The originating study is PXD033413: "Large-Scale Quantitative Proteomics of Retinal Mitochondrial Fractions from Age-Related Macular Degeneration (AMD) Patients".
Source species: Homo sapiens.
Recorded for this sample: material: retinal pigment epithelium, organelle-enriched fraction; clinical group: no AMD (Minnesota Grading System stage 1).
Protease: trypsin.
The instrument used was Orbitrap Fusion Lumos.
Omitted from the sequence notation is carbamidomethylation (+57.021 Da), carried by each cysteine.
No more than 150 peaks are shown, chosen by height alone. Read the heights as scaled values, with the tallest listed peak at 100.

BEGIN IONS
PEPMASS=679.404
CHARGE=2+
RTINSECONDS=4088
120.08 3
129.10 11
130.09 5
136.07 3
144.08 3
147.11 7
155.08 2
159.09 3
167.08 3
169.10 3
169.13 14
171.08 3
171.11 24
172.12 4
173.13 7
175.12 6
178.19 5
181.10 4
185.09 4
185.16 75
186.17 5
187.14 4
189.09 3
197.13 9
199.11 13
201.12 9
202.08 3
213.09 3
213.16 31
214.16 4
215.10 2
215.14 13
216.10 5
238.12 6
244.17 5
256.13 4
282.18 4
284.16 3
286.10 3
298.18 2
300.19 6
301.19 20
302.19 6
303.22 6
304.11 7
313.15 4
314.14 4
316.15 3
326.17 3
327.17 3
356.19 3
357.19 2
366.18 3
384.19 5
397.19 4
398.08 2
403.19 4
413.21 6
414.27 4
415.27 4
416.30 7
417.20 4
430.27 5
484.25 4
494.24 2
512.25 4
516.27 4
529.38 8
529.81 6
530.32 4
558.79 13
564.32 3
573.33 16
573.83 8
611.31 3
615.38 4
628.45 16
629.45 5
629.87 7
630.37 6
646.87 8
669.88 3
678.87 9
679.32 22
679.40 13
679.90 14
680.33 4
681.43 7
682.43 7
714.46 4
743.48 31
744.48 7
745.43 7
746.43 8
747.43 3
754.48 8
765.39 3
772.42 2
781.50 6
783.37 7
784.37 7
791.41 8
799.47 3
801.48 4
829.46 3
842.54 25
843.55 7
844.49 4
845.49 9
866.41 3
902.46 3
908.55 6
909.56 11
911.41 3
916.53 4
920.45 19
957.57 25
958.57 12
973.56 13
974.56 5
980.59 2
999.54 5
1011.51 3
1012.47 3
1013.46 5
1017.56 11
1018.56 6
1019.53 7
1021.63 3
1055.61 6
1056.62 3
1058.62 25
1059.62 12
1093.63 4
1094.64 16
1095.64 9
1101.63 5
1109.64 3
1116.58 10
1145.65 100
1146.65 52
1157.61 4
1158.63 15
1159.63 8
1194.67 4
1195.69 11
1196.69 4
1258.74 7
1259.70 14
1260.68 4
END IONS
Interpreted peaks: 129.10 (y1-H2O), 130.09 (y1-NH3), 147.11 (y1), 171.08 (int ST-H2O), 173.13 (int LS-CO), 185.16 (a2), 186.17 (a2 13C), 189.09 (int ST), 201.12 (int LS), 213.16 (b2), 214.16 (b2 13C), 215.10 (int DV), 282.18 (b3-H2O), 286.10 (int STD-H2O), 300.19 (b3), 303.22 (y2), 304.11 (int STD), 316.15 (int TDV), 403.19 (int STDV), 416.30 (y3), 417.20 (int LSTD), 516.27 (b5), 529.38 (y4), 529.81 (y9++), 530.32 (y9++ 13C), 564.32 (y10-H2O++), 573.33 (y10++), 573.83 (y10++ 13C), 628.45 (y5), 629.87 (y11++), 630.37 (y11++ 13C), 743.48 (y6), 744.48 (y6 13C), 842.54 (y7), 843.55 (y7 13C), 957.57 (y8), 958.57 (y8 13C), 1055.61 (b10), 1056.62 (b10 13C), 1058.62 (y9), 1059.62 (y9 13C), 1145.65 (y10), 1146.65 (y10 13C), 1194.67 (b11-NH3), 1258.74 (y11)
Candidate peptides:
1. VLSTDVDVILRK: 99%
Elemental formula: C60H108N16O19; Calculated monoisotopic mass: 1356.7977 Da; Explained intensity: 48%; Backbone bonds with an ion: 11 of 11; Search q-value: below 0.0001; Order not fixed by the main ion series: none